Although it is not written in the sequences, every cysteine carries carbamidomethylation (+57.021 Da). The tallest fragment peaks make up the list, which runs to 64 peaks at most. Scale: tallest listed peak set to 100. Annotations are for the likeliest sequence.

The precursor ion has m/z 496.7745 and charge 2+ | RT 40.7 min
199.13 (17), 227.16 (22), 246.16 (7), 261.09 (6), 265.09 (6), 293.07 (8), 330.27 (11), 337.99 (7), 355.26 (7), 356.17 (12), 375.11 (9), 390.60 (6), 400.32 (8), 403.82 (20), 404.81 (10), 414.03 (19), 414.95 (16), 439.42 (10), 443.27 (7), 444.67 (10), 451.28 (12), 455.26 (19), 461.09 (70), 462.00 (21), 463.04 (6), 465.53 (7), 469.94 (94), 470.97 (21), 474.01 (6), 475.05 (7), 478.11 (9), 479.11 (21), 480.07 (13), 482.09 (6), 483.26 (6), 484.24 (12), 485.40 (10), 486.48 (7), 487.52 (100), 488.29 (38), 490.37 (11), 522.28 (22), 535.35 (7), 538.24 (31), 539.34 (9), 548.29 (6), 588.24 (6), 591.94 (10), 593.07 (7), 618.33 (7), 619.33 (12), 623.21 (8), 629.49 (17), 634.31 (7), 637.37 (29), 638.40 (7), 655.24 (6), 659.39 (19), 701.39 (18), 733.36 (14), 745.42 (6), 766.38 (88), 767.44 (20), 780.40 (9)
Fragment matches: 246.16 = y2 +AR | 375.11 = y3 +E | 538.24 = y4 +Y | 637.37 = y5 +V | 766.38 = y6 +E | 227.16 = b2 +LL | 356.17 = b3 +E | 455.26 = b4 +V | 618.33 = b5 +Y | 619.33 = y5-H2O | 199.13 = a2 | 487.52 = prec-H2O²⁺ | 539.34 = y4 M+1 | 638.40 = y5 M+1 | 767.44 = y6 M+1
What it could be:
1) LLEVYEAR (0.98)
Mass error: +0.6 ppm
Share of listed intensity explained: 36%
Bonds covered: 5 of 7

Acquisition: Only two runs are present: one labelled as a control and one labelled 'PDSSalt', probably a salt treatment or a different sample type. The proteins had been digested by trypsin. Fragmentation by CID. Fragment m/z values are accurate only to about 0.5.